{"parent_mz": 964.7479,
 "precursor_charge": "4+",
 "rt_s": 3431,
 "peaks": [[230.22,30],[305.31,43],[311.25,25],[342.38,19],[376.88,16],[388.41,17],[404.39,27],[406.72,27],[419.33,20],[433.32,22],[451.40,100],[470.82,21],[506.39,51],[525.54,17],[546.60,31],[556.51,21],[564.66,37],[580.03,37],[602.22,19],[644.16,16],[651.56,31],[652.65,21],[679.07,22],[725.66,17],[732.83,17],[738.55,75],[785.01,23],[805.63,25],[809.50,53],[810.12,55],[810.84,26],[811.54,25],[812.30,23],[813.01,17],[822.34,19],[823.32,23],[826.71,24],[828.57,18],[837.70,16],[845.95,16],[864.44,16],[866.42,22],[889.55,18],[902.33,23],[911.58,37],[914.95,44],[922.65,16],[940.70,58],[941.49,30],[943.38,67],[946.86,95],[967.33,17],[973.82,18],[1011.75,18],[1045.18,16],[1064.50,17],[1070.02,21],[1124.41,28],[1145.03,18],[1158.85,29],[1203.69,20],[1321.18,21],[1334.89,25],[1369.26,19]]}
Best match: (tmtpro)-QLHEQAM(ox)QFGQLLTHLDTTQQMM(ox)ASSLK(tmtpro) (medium); alternatively (tmtpro)-QLHEQAM(ox)QFGQLLTHLDTTQQM(ox)MASSLK(tmtpro) (very low)
These differ only in where the modification sits.
Protein's organism: Mus musculus
Observed mass: 3854.962 Da
Identified fragments (first sequence): 451.40 y1, 738.55 y4, 940.70 b5, 810.12 b11^2+, 809.50 y5, 506.39 b6^2+, 580.03 b7^2+, 564.66 y2, 546.60 b2 or y2-18, 651.56 y3, 1158.85 b7, 433.32 b1, 1321.18 b20^2+, 470.82 b5^2+, 342.38 b3^2+, 1011.75 b6, 973.82 b14^2+, 644.16 b8^2+, 922.65 b5-18

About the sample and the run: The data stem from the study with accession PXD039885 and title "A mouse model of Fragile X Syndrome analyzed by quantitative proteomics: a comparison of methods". The material is from Mus musculus. Cryopulverized cerebellum lysed by sonication, DTT/CAA, SP3 cleanup and on-bead Trypsin/LysC digestion; TMTpro labeling and high pH reverse phase fractionation; EASY-nLC 1200, 50 cm EASY-Spray column, Orbitrap Eclipse with MS2, SPS-MS3 or RTS-MS3 acquisition. Recorded for this sample: material: cerebellum; tmt mix: wild type and Fmr1 knockout. Enzyme: trypsin. The fragmentation method was HCD, and the measurements were made on Orbitrap Eclipse. Fragment masses are of low resolution, good to about 0.5 m/z.